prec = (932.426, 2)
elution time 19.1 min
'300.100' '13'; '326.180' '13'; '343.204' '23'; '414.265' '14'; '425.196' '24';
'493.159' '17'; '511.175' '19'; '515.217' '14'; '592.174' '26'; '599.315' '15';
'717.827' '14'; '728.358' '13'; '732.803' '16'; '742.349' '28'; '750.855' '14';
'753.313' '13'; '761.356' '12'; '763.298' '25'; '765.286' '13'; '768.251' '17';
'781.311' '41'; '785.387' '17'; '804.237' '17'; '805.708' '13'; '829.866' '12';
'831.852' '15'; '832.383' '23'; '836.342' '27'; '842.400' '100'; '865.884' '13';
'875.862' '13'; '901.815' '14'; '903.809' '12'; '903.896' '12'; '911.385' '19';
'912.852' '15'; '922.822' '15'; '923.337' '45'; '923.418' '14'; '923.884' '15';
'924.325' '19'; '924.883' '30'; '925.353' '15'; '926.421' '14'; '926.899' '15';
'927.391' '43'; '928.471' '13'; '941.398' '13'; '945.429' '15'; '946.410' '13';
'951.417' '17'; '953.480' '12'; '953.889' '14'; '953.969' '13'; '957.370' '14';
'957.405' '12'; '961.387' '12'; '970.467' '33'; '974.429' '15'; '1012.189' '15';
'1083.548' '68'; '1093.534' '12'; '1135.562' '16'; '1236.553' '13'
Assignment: EAYM[+15.9949]GNVLQGGEGQAPAR, probability 0.99
Explained intensity: 38%
Backbone bonds with an ion: 10 of 17
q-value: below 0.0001
Residues whose order the peaks leave open: E1-A2, G5-V7, G13-A15, P16-R18
Fragment assignments:
mz,ion
326.180,y3-NH3
343.204,y3
493.159,b4-H2O
511.175,b4
599.315,y6
728.358,y7
742.349,y15-NH3^2+
750.855,y15^2+
753.313,a7
763.298,b7-H2O
781.311,b7
785.387,y8
832.383,y16^2+
842.400,y9
923.418,precursor-H2O^2+
970.467,y10
1083.548,y11

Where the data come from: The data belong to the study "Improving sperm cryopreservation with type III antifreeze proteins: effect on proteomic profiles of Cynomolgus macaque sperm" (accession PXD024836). Sample details: organism: Macaca fascicularis; material: sperm. The proteins were cleaved with trypsin. These spectra were measured on timsTOF Pro.